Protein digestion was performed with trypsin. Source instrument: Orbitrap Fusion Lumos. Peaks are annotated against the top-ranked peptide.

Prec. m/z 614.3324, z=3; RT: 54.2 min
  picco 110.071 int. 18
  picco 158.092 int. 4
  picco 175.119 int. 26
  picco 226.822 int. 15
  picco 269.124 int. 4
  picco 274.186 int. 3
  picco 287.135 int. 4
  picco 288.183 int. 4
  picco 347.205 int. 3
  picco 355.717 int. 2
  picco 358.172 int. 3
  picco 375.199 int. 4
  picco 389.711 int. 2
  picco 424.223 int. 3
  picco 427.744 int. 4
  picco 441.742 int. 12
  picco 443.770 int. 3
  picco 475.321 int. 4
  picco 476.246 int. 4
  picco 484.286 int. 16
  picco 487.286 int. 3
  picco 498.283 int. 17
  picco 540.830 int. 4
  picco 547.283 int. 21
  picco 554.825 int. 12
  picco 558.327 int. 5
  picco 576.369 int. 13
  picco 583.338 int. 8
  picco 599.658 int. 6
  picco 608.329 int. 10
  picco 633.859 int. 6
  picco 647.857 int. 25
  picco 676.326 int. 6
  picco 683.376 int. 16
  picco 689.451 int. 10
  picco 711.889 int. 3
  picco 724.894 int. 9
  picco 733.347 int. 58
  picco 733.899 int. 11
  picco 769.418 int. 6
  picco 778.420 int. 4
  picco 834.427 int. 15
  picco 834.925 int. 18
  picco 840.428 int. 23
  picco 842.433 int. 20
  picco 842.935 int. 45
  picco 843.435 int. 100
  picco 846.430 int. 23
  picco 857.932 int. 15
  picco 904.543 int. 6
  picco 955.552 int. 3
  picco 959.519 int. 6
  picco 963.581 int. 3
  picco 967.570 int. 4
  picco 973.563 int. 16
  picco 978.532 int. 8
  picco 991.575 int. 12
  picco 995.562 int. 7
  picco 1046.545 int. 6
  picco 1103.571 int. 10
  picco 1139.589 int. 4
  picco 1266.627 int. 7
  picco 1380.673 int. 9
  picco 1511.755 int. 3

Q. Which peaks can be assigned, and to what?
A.
175.119: y1
375.199: y3
476.246: y4
547.283: y5
676.326: y6
733.347: y7
846.430: y8
959.519: y9
1046.545: y10
1103.571: y11
1266.627: y12
1380.673: y13
288.183: b2^2+
441.742: b5^2+
995.562: b6
498.283: b6^2+
554.825: b7^2+
583.338: b8^2+
647.857: b9^2+
683.376: b10^2+
733.899: b11^2+
769.418: b12^2+
158.092: y1-NH3
287.135: y2-NH3
358.172: y3-NH3
558.327: b2-NH3
778.420: b4-NH3
389.711: b4-NH3^2+
978.532: b6-NH3
724.894: b11-H2O^2+
967.570: a6
608.329: prec-H2O^3+

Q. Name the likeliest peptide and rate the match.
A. {"(+304.21)-RNYGSLIGEATAER": 0.99}

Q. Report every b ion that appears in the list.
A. b2, b5, b6, b7, b8, b9, b10, b11 and b12.

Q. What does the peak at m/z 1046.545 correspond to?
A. m/z 1046.545 represents y10, namely the last 10 residues (SLIGEATAER), charge 1+.

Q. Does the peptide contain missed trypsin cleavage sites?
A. Missed after R1; count 1.